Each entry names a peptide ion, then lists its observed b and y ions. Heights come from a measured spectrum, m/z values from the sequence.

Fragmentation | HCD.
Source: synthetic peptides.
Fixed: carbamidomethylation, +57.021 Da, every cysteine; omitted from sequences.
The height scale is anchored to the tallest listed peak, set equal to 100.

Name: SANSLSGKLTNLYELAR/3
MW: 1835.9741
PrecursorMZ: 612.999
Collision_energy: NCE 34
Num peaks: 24
159.076 40 b2+
175.119 38 y1+
246.156 14 y2+
273.119 10 b3+
359.240 25 y3+
360.151 13 b4+
488.283 57 y4+
610.854 14 y10++
639.364 14 y11++
651.346 100 y5+
682.880 56 y12++
739.422 20 y13++
764.430 30 y6+
782.938 21 y14++
831.938 4 b16++
839.960 25 y15++
858.468 4 b9+
878.473 44 y7+
979.521 75 y8+
1073.559 7 b11+
1092.605 48 y9+
1220.700 4 y10+
1277.721 11 y11+
1364.753 13 y12+

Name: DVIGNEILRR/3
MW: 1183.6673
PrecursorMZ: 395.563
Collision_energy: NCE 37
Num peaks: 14
175.119 65 y1+
215.103 19 b2+
222.656 2 y3++
279.198 17 y4++
331.220 4 y2+
343.719 6 y5++
400.741 12 y6++
429.251 100 y7++
444.304 7 y3+
485.793 96 y8++
557.388 6 y4+
686.431 3 y5+
800.474 2 y6+
857.495 11 y7+

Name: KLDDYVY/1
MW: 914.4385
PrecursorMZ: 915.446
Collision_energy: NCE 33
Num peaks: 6
242.186 11 b2+
281.150 9 y2+
357.213 100 b3+
472.240 83 b4+
635.304 60 b5+
734.372 54 b6+

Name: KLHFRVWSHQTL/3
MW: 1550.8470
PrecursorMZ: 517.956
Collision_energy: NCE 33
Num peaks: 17
132.102 54 y1+
233.150 84 y2+
242.186 18 b2+
341.711 5 b5++
361.208 5 y3+
379.245 8 b3+
498.267 5 y4+
527.801 10 b8++
585.299 3 y5+
587.312 26 y9++
596.330 100 b9++
655.841 33 y10++
660.360 26 b10++
710.883 3 b11++
712.383 15 y11++
967.562 3 b7+
1054.594 3 b8+

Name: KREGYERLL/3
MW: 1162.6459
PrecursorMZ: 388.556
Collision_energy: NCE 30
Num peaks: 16
132.102 46 y1+
207.627 5 b3++
236.137 5 b4++
245.186 10 y2+
317.669 7 b5++
347.200 12 y5++
382.190 2 b6++
401.287 59 y3+
460.241 15 b7++
471.267 5 b4+
516.783 2 b8++
518.283 100 y8++
530.330 98 y4+
693.393 15 y5+
750.414 10 y6+
879.457 5 y7+

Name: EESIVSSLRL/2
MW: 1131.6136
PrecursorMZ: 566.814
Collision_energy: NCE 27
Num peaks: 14
132.102 1 y1+
259.092 17 b2+
288.203 4 y2+
337.713 2 y6++
346.124 13 b3+
401.287 4 y3+
459.209 6 b4+
488.319 17 y4+
558.277 2 b5+
575.351 99 y5+
674.420 100 y6+
787.504 13 y7+
874.536 40 y8+
1003.578 1 y9+

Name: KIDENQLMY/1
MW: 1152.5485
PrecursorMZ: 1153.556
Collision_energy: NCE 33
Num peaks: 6
242.186 11 b2+
357.213 31 b3+
486.256 36 b4+
728.357 74 b6+
841.441 100 b7+
972.482 73 b8+

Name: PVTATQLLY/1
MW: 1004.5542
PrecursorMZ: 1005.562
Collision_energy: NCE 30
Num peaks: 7
197.128 41 b2+
298.176 61 b3+
369.213 71 b4+
470.261 51 b5+
598.320 82 b6+
711.404 100 b7+
824.488 16 b8+

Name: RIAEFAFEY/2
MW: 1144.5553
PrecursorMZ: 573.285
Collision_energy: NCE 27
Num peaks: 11
182.081 49 y1+
311.124 10 y2+
341.230 2 b3+
344.692 7 b6++
418.227 4 b7++
458.192 4 y3+
470.272 7 b4+
617.341 17 b5+
688.378 87 b6+
835.446 100 b7+
964.489 78 b8+